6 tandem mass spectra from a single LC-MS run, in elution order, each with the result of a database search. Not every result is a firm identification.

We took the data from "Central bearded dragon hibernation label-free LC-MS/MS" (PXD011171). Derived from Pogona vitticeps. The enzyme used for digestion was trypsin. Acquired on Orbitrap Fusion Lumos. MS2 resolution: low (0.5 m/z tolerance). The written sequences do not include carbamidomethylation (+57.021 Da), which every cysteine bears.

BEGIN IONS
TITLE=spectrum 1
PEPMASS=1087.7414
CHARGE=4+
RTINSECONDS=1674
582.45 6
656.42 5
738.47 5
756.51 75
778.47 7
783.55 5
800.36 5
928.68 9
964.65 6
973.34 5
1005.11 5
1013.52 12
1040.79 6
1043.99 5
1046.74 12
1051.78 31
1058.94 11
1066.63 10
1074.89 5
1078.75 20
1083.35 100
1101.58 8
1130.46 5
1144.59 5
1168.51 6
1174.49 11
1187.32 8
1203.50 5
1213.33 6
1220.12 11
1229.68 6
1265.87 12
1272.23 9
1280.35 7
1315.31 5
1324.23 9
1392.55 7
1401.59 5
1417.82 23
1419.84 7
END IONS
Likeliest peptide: SGPGQQHHQSQQQHHSSQQHHSSLSQQHQQQQQGSGGEK, probability 0.90
Elemental formula: C173H263N69O65
Order taken from the database: S1-H14, H15-S16, S17-Q27, Q30-K39
Marked peaks:
- 656.42: y12++
- 783.55: b14++
- 928.68: y25+++
- 1013.52: b27+++
- 1046.74: y10
- 1058.94: b28+++ or b19-NH3++
- 1083.35: precursor-H2O++++
- 1101.58: b29+++
- 1174.49: y11
- 1280.35: y23++

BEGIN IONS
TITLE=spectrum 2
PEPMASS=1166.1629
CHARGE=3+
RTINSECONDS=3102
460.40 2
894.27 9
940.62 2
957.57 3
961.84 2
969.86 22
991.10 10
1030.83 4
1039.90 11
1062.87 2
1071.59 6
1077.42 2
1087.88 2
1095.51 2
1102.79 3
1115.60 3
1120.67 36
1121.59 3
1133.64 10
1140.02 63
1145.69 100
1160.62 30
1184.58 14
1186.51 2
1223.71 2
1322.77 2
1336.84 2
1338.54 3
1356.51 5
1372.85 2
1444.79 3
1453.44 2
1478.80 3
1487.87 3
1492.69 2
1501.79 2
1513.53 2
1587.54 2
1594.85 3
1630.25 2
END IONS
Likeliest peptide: QVGQDGCGYFEDRRPSANCDPYAVTEAM(ox)MR, probability 0.30 or QVGQDGCGYFEDRRPSANCDPYAVTEAMM(ox)R, probability 0.30
The site of the modification is ambiguous.
Marked peaks (top candidate):
- 1095.51: b10-NH3
- 1160.62: precursor-H2O+++
- 1184.58: y10
- 1338.54: b12-H2O
- 1356.51: b12

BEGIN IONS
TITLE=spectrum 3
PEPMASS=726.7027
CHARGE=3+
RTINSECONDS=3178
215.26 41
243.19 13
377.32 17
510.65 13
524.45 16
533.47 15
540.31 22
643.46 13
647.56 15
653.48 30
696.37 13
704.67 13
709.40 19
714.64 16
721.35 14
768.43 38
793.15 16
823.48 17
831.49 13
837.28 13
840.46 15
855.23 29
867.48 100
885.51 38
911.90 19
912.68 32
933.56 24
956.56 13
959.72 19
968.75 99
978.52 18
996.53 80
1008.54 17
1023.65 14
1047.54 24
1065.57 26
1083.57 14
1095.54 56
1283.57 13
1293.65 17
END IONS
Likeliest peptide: EILDSRGNPTVEVDLYTEK, probability 0.99
Elemental formula: C94H152N24O35
Order taken from the database: E1-I2, D4-G7, P9-T10, T17-K19
Marked peaks:
- 215.26: a2
- 243.19: b2
- 377.32: y3
- 533.47: b10-H2O++
- 540.31: y4
- 647.56: y11++ or b12-H2O++
- 653.48: y5
- 696.37: b6-H2O
- 704.67: y12++
- 768.43: y6
- 867.48: y7
- 885.51: b8
- 911.90: y16++
- 959.72: y17-H2O++
- 968.75: y17++
- 978.52: y8-H2O
- 996.53: y8
- 1065.57: b10-H2O
- 1083.57: b10
- 1095.54: y9
- 1293.65: y11 or b12-H2O

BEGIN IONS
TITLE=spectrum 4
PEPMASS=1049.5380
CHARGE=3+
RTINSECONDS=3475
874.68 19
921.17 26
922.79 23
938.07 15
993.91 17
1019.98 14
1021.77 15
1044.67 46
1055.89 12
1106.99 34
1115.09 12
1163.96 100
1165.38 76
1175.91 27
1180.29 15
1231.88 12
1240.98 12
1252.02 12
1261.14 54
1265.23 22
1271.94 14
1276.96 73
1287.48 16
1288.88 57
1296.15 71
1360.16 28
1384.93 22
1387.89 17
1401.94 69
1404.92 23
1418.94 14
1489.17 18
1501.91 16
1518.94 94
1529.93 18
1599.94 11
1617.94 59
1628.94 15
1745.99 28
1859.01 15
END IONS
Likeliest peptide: AVEEKACNCLLLKVNQIGSVTEAIQACK, probability 0.99
Elemental formula: C132H228N38O44S3
Order taken from the database: A1-V2, A6-C7, N8-L10, V20-K28
Marked peaks:
- 874.68: a8
- 1019.98: y9
- 1044.67: b9-H2O
- 1055.89: b19-H2O++
- 1106.99: y10
- 1163.96: y11
- 1175.91: b10
- 1180.29: y21++
- 1271.94: b11-NH3
- 1276.96: y12
- 1288.88: b11
- 1296.15: y23++
- 1360.16: y24++
- 1384.93: b12-NH3
- 1387.89: y13-NH3
- 1401.94: b12
- 1404.92: y13
- 1489.17: y26++
- 1501.91: y14-NH3 or a13
- 1518.94: y14
- 1529.93: b13
- 1617.94: y15
- 1628.94: b14
- 1745.99: y16
- 1859.01: y17

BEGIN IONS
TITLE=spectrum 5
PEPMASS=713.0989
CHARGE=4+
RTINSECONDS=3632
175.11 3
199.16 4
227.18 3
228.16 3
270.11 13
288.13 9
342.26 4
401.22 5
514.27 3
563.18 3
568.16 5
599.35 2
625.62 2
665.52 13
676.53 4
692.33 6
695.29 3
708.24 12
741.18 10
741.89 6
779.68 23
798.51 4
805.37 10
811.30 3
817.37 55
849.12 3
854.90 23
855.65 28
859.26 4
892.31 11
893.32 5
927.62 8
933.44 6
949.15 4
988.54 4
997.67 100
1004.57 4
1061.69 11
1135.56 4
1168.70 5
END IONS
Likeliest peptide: SSLLLDVKPWDDETDMAKLEECVR, probability 0.99
Elemental formula: C122H197N31O43S2
Order taken from the database: S1-L3, D6-V7, D12-D15, E21-R24
Marked peaks:
- 270.11: b3-H2O
- 288.13: b3
- 401.22: b4
- 514.27: b5
- 563.18: y4
- 665.52: y16+++
- 692.33: y5
- 708.24: y17+++
- 779.68: y19+++
- 798.51: y13++
- 805.37: y6
- 817.37: y20+++
- 854.90: y21+++
- 855.65: y14++
- 892.31: b23+++ or y22+++
- 933.44: y7
- 949.15: y15++
- 988.54: y16-H2O++
- 997.67: y16++
- 1004.57: y8
- 1061.69: y17++
- 1135.56: y9
- 1168.70: y19++

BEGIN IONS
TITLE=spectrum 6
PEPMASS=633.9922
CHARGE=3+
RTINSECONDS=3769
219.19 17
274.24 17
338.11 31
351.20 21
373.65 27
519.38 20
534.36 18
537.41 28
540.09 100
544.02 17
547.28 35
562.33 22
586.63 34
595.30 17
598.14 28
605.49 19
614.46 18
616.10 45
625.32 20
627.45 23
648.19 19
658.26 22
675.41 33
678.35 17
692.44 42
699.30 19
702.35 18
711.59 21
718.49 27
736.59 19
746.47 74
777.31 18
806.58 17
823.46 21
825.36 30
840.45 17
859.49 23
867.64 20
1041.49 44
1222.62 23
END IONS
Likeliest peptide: HVNPVQALSEFKAMESI, probability 0.99
Elemental formula: C84H134N22O26S
Order taken from the database: H1-N3, P4-V5, S9-E10, K12-A13, S16-I17
Marked peaks:
- 219.19: y2
- 274.24: b5++
- 338.11: b6++
- 351.20: b3
- 373.65: b7++
- 547.28: b5
- 658.26: b6-NH3
- 675.41: b6
- 678.35: y6
- 702.35: b13-H2O++
- 711.59: b13++
- 746.47: b7
- 777.31: b14++
- 823.46: y15-H2O++
- 825.36: y7
- 859.49: b8
- 1041.49: y9
- 1222.62: b11